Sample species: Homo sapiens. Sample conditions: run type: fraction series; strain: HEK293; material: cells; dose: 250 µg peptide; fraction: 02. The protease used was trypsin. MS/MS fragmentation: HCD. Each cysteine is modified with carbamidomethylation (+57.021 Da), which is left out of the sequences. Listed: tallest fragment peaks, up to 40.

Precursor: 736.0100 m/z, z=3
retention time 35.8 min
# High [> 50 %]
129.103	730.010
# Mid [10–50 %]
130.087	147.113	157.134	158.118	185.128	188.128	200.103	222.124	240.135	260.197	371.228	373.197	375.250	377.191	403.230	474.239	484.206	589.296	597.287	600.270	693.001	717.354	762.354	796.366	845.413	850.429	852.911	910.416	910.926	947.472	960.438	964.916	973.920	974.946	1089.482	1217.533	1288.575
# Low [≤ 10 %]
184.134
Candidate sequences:
#1 EKEDLKEEEEGKEEDEIK (confidence 0.90)
Mods: none
Molecular formula: C91H148N22O41
Explained intensity: 54%
Protein: High mobility group nucleosome-binding domain-containing protein 5 (HMGN5, P82970)
Location: 252-269
Organism: Homo sapiens
Observed mass: 2205.008 Da
Peak identities: 129.103 is y1-18 | 130.087 is y1-17 | 147.113 is y1 | 240.135 is b2-18 | 260.197 is y2 | 371.228 is y3-18 | 474.239 is y8^2 | 484.206 is b4-18 | 597.287 is b5-18 | 693.001 is y17^3 | 730.010 is parent-18^3 | 762.354 is y6 | 796.366 is y13^2 | 852.911 is y14^2 | 910.416 is y15^2 | 910.926 is y15^2 13C | 947.472 is y8 | 964.916 is b16-18^2 | 973.920 is b16^2 | 974.946 is y16^2